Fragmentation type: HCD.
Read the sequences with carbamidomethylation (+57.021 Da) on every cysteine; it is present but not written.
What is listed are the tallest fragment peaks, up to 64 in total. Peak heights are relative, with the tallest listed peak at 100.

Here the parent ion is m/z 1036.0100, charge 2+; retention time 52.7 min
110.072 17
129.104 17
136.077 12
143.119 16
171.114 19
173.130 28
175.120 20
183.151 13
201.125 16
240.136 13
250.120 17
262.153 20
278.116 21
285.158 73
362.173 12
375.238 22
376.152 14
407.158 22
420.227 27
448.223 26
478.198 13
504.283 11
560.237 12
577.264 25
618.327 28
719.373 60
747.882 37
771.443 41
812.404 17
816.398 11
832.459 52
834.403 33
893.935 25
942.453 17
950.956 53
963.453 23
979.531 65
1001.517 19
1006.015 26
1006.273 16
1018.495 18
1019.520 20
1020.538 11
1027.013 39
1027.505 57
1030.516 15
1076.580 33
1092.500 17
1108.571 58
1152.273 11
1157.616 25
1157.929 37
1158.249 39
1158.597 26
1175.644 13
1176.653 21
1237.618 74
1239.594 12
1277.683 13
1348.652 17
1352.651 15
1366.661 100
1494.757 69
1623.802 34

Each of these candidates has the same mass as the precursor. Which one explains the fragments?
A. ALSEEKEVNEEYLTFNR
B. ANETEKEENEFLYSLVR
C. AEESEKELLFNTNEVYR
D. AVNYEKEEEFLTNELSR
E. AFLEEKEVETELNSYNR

Candidate D.

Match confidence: 99%
Ion assignments:
175.120	y1
262.153	y2
375.238	y3
504.283	y4
618.327	y5
719.373	y6
832.459	y7
979.531	y8
1108.571	y9
1237.618	y10
1366.661	y11
1494.757	y12
747.882	y12^2
1623.802	y13
812.404	y13^2
893.935	y14^2
950.956	y15^2
171.114	b2
285.158	b3
448.223	b4
577.264	b5
834.403	b7
963.453	b8
1092.500	b9
1352.651	b11
1348.652	y11-H2O
942.453	y15-NH3^2
560.237	b5-NH3
816.398	b7-H2O
143.119	a2
420.227	a4
1027.013	parent-H2O^2
1027.505	parent-NH3^2
173.130	int(LS-CO)
201.125	int(LS)
250.120	int(NY-CO)
278.116	int(NY)
407.158	int(NYE)
136.077	Y immonium